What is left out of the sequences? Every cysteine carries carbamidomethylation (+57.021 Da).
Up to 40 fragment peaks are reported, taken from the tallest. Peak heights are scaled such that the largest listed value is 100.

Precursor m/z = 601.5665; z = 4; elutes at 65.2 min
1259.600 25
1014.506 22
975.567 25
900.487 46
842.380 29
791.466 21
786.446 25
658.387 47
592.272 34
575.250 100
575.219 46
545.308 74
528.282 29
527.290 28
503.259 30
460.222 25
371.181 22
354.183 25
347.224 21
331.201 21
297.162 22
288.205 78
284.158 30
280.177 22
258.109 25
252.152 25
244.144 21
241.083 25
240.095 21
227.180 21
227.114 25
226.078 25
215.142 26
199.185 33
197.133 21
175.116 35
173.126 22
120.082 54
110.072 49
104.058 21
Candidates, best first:
#1 SRESDKELVTNLMNQIQELR (0.99)
Modified residues: none
Chemical formula: C99H171N31O36S
Theoretical neutral mass: 2402.2224 Da
Error: +6.0 ppm
Intensity explained: 47%
Bond coverage: 10 of 19
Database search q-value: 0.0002
Species: Mus musculus
Measured neutral mass: 2402.237 Da
Stretches of unproven order: S1-R2, E3-S4, K6-N11, L12-M13, Q17-E18
Peak labels: 175.116 y1, 227.114 b2-NH3, 244.144 b2, 258.109 int. QE, 288.205 y2, 460.222 b4, 527.290 y4-H2O, 528.282 y4-NH3, 545.308 y4, 575.250 b5, 658.387 y5, 786.446 y6, 900.487 y7, 1014.506 y8-NH3, 1259.600 b11

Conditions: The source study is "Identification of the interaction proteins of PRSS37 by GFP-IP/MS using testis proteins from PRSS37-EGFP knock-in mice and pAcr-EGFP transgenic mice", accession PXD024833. The sample under study is from Mus musculus. Recorded for this sample: material: testis; genotype: PRSS37-EGFP knock-in heterozygous; extract: anti-GFP immunoprecipitation. Proteolytic enzyme: trypsin. Acquisition instrument: TripleTOF 5600.